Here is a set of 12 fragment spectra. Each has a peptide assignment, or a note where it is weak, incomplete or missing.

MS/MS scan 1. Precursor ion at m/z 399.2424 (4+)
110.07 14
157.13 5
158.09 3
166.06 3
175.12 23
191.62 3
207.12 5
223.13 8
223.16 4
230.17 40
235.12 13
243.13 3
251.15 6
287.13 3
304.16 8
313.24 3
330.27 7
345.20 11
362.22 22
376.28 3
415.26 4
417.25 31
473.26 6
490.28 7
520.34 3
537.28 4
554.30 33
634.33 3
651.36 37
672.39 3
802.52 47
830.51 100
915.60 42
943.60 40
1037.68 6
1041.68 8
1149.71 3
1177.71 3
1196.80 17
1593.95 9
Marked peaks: 175.12 y1 +R; 304.16 y2 +E; 417.25 y3 +L; 554.30 y4 +H; 651.36 y5 +P; 345.20 b1 +(+229.16)-D; 473.26 b2 +Q; 830.51 b3 +K(+229.16); 943.60 b4 +L; 1177.71 b6 +PH; 158.09 y1-NH3; 287.13 y2-NH3; 537.28 y4-NH3; 634.33 y5-NH3; 802.52 a3; 915.60 a4; 1149.71 a6; 1593.95 precursor; 207.12 internal-PH-CO; 223.16 internal-HL-CO; 235.12 internal-PH; 243.13 internal-LE; 251.15 internal-HL; 110.07 imm(H); 230.17 whole tag
Assignment: (+229.16)-DQK(+229.16)LPHLER, probability 0.99
Share of listed intensity explained: 83%
Taxon: Homo sapiens
Precursor neutral mass: 1592.940 Da

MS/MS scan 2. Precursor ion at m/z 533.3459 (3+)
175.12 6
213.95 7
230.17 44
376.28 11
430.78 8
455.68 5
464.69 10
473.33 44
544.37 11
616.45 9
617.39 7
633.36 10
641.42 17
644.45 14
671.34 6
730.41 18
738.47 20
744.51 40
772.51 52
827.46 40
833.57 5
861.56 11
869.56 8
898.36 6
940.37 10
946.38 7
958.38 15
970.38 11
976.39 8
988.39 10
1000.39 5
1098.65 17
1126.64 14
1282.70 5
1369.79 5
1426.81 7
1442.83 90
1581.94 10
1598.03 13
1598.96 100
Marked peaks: 376.28 y1 +K(+229.16); 544.37 y3 +PA; 641.42 y4 +P; 738.47 y5 +P; 430.78 b4^2+; 1598.03 precursor; 230.17 whole tag
Assignment: (+229.16)-ATTK(+229.16)PPPAK(+229.16), probability 0.85
Share of listed intensity explained: 17%
Taxon: Homo sapiens
Precursor neutral mass: 1597.016 Da

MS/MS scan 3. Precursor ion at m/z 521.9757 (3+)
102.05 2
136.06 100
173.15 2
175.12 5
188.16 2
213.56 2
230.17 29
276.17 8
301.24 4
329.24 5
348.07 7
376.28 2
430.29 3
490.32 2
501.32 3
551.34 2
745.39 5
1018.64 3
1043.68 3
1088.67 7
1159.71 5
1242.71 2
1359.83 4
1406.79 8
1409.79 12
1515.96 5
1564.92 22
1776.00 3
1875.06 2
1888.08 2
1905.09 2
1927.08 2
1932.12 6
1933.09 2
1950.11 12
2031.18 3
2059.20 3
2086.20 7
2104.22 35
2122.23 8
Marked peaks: 175.12 y1 +R; 276.17 y2 +T; 1088.67 b6; 1159.71 b7 +A; 102.05 imm(E); 230.17 whole tag
Assignment: (+229.16)-AK(+229.16)STLEAETR, probability 0.90
Share of listed intensity explained: 17%
Taxon: Homo sapiens
Precursor neutral mass: 1562.905 Da

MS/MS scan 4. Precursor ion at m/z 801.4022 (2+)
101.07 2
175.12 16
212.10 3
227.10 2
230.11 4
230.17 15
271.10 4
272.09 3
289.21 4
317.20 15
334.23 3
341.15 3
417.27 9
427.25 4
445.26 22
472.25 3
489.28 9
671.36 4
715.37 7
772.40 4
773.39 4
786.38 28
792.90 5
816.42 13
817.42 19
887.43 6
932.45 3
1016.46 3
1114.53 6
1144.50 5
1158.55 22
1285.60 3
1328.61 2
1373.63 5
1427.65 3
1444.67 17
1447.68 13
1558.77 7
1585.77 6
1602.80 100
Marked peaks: 175.12 y1 +R; 489.28 y4 +NTV; 715.37 y6 +PE; 816.42 y7 +T; 1285.60 y11; 317.20 b1 +(+229.16)-S; 445.26 b2 +Q; 671.36 b4 +PE; 786.38 b5 +D; 887.43 b6 +T; 1328.61 b10; 472.25 y4-NH3; 427.25 b2-H2O; 289.21 a1; 417.27 a2; 341.15 internal-PEN; 101.07 imm(Q); 230.17 whole tag
Assignment: (+229.16)-SQPEDTPENTVR, probability 0.99
Share of listed intensity explained: 41%
Taxon: Homo sapiens
Precursor neutral mass: 1600.790 Da

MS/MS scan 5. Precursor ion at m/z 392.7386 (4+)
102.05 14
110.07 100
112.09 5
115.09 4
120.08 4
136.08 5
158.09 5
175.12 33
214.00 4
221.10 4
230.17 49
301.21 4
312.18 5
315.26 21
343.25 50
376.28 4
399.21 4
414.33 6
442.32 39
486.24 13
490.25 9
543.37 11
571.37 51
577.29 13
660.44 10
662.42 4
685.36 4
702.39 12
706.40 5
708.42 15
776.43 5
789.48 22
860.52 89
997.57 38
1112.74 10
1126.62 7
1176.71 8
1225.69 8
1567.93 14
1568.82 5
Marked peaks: 175.12 y1 +R; 660.44 y3 +K(+229.16)Q; 789.48 y4 +E; 860.52 y5 +A; 997.57 y6 +H; 1126.62 y7 +E; 1225.69 y8 +V; 343.25 b1 +(+229.16)-I; 442.32 b2 +V; 571.37 b3 +E; 708.42 b4 +H; 158.09 y1-NH3; 315.26 a1; 414.33 a2; 543.37 a3; 1567.93 precursor; 102.05 imm(E); 110.07 imm(H); 112.09 imm(R-NH3); 230.17 whole tag
Assignment: (+229.16)-IVEHAEK(+229.16)QR, probability 0.99
Share of listed intensity explained: 82%
Taxon: Homo sapiens
Precursor neutral mass: 1566.925 Da

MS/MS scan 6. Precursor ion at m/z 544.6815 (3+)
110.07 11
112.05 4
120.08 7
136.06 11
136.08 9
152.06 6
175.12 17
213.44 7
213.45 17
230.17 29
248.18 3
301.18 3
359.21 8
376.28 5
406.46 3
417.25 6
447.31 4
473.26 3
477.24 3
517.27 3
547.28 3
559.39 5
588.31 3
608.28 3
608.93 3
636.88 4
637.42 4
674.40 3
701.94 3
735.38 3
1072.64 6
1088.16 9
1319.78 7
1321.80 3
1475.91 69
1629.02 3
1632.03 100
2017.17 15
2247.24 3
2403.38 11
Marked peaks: 376.28 y1 +K(+229.16); 447.31 y2 +A; 637.42 y7^2+; 359.21 b1 +(+229.16)-E; 473.26 b2 +N; 1072.64 b5 +LK(+229.16)E; 1632.03 precursor; 230.17 whole tag
Assignment: (+229.16)-ENLK(+229.16)EIAK(+229.16), probability 0.90
Share of listed intensity explained: 38%
Taxon: Homo sapiens
Precursor neutral mass: 1631.023 Da

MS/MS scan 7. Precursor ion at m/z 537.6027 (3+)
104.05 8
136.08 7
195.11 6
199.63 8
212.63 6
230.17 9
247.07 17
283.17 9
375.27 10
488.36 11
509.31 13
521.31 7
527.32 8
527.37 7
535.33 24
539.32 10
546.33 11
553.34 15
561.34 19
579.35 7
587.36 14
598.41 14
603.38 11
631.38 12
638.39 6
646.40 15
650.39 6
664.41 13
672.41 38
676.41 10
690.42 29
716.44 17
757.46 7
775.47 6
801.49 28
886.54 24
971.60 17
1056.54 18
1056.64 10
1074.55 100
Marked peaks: 527.37 b3 +(+229.16)-ALL; 598.41 b4 +A; 136.08 imm(Y); 230.17 whole tag
Assignment: (+229.16)-ALLAIC(+57.02)AGDAEDY, probability 0.60
Precursor neutral mass: 1609.786 Da

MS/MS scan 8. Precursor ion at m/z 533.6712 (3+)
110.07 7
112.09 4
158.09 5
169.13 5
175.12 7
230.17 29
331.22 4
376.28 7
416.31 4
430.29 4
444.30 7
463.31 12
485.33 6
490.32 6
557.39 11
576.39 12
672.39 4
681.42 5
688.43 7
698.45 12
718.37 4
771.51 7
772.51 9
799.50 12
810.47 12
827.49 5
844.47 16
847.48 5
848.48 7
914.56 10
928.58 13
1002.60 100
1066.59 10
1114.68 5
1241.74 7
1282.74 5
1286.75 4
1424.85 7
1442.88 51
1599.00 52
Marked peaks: 376.28 y1 +K(+229.16); 463.31 y2 +S; 576.39 y3 +L; 772.51 y5 +PV; 1114.68 y8 +GRE; 485.33 b3 +(+229.16)-GVV; 698.45 b5 +GR; 827.49 b6 +E; 681.42 b5-NH3; 810.47 b6-NH3; 799.50 a6; 1599.00 precursor; 112.09 imm(R-NH3); 230.17 whole tag
Assignment: (+229.16)-GVVGREPVLSK(+229.16), probability 0.99
Share of listed intensity explained: 36%
Taxon: Homo sapiens
Precursor neutral mass: 1597.992 Da

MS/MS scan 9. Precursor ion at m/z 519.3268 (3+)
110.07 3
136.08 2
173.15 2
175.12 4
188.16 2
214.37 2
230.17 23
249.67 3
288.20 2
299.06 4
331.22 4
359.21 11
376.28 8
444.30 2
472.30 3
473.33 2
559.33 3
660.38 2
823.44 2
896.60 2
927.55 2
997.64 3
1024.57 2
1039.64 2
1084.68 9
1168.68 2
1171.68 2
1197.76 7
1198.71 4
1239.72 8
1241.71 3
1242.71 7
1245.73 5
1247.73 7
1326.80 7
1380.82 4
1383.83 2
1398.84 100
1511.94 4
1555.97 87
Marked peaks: 376.28 y1 +K(+229.16); 896.60 y3 +YK(+229.16); 997.64 y4 +T; 1084.68 y5 +S; 1197.76 y6 +I; 359.21 b1 +(+229.16)-E; 472.30 b2 +I; 559.33 b3 +S; 660.38 b4 +T; 823.44 b5 +Y; 331.22 a1; 444.30 a2; 1555.97 precursor; 136.08 imm(Y); 230.17 whole tag
Assignment: (+229.16)-EISTYK(+229.16)K(+229.16), probability 0.99
Share of listed intensity explained: 48%
Taxon: Homo sapiens
Precursor neutral mass: 1554.959 Da

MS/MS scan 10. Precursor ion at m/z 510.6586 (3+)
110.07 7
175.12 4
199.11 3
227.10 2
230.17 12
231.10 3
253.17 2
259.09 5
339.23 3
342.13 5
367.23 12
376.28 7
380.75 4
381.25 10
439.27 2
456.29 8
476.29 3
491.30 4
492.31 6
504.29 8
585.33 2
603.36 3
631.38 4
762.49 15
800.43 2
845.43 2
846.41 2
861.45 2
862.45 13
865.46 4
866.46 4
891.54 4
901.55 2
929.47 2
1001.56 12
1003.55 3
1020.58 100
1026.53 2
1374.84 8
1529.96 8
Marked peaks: 376.28 y1 +K(+229.16); 901.55 b4; 1529.96 precursor; 230.17 whole tag
Assignment: (+229.16)-AK(+229.16)NEPVGK(+229.16), probability 0.90
Share of listed intensity explained: 10%
Taxon: Homo sapiens
Precursor neutral mass: 1528.954 Da

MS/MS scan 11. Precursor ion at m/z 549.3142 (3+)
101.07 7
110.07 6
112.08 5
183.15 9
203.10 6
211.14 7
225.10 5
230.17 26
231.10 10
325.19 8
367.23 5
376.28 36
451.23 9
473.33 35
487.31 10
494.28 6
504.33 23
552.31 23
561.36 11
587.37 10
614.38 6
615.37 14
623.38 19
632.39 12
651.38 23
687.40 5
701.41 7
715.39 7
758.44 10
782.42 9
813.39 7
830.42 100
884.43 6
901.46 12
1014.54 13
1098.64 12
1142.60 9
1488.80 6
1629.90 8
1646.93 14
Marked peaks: 376.28 y1 +K(+229.16); 504.33 y2 +Q; 830.42 b6; 901.46 b7 +A; 1142.60 b10 +VAA; 487.31 y2-NH3; 101.07 imm(Q); 230.17 whole tag
Assignment: (+229.16)-SPDPFGAVAAQK(+229.16), probability 0.90
Share of listed intensity explained: 40%
Taxon: Homo sapiens
Precursor neutral mass: 1644.921 Da

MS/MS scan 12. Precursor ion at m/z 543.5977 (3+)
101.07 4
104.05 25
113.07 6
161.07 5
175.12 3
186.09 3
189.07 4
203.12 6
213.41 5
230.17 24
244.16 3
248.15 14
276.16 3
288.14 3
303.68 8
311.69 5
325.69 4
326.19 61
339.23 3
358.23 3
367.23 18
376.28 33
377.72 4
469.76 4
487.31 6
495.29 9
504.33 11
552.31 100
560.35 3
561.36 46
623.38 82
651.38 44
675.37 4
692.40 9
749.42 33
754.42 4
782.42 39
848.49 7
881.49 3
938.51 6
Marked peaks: 175.12 y1 +R; 230.17 whole tag
Assignment: (+229.16)-YTAESSDTLC(+57.02)PR, probability 0.60
Precursor neutral mass: 1627.771 Da

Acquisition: The sample was sourced from Homo sapiens. Peptides were produced with trypsin as the protease. Analysis was carried out on Q Exactive HF-X. Charge deconvolution was applied to those fragments whose charge was readable.